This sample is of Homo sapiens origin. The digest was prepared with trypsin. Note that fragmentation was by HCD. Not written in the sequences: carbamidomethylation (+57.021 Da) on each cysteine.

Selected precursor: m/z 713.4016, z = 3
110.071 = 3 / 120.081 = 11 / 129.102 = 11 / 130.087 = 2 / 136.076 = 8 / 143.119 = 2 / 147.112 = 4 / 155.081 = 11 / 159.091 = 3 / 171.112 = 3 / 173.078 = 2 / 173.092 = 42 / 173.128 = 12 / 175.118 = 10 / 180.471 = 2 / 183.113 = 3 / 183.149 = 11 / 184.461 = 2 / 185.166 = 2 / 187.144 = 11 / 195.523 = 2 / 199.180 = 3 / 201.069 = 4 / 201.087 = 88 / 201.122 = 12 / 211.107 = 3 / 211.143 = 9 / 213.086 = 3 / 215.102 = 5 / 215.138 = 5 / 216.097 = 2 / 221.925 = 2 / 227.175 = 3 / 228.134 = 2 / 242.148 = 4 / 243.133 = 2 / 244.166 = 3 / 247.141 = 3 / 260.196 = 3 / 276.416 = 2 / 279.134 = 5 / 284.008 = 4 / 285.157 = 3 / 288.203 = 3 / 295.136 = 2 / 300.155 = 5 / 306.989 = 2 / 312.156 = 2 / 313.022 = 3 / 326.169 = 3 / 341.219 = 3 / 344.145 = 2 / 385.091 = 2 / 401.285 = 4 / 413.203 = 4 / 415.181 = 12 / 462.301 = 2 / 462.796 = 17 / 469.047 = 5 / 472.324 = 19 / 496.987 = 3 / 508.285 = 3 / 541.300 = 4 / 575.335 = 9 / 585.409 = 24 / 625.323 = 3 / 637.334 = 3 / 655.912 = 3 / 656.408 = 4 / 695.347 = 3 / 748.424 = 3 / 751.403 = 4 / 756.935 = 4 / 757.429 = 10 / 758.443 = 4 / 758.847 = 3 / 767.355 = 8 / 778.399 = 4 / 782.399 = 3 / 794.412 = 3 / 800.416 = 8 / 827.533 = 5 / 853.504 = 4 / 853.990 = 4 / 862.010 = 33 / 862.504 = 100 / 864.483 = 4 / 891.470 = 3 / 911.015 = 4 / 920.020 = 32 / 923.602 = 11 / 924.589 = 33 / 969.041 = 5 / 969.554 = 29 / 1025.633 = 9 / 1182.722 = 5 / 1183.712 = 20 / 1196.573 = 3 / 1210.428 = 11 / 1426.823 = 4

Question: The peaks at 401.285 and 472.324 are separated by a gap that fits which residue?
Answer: The difference is 71.039, which corresponds to alanine (A), residue mass 71.037.

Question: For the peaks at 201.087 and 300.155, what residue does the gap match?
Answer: The gap equals 99.068 and corresponds to valine (V), which has a residue mass of 99.068.

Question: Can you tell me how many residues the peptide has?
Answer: Its length is 20 residues.

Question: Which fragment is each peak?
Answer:
* 175.118 = y1
* 288.203 = y2
* 401.285 = y3
* 472.324 = y4
* 585.409 = y5
* 827.533 = y7
* 924.589 = y8
* 462.796 = y8++
* 1025.633 = y9
* 1183.712 = y11
* 656.408 = y12++
* 1426.823 = y13
* 757.429 = y14++
* 862.504 = y16++
* 920.020 = y17++
* 969.554 = y18++
* 201.087 = b2
* 300.155 = b3
* 415.181 = b4
* 625.323 = b6
* 748.424 = y14-H2O++
* 853.504 = y16-H2O++
* 853.990 = y16-NH3++
* 911.015 = y17-H2O++
* 1196.573 = b12-H2O
* 173.092 = a2
* 173.128 = int. LS-CO
* 183.113 = int. LS-H2O
* 183.149 = int. PL-CO
* 199.180 = int. II-CO
* 201.122 = int. LS
* 211.143 = int. PL
* 213.086 = int. DP
* 215.102 = int. VD
* 215.138 = int. LQ[+0.9840]-CO
* 227.175 = int. II
* 243.133 = int. LQ[+0.9840]
* 312.156 = int. VDP
* 326.169 = int. DPL
* 344.145 = int. EVD
* 413.203 = int. DPLS
* 541.300 = int. PLSDK

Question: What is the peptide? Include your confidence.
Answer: AEVDPLSDKGTTPLQ[+0.9840]LAIIR - probable, 90%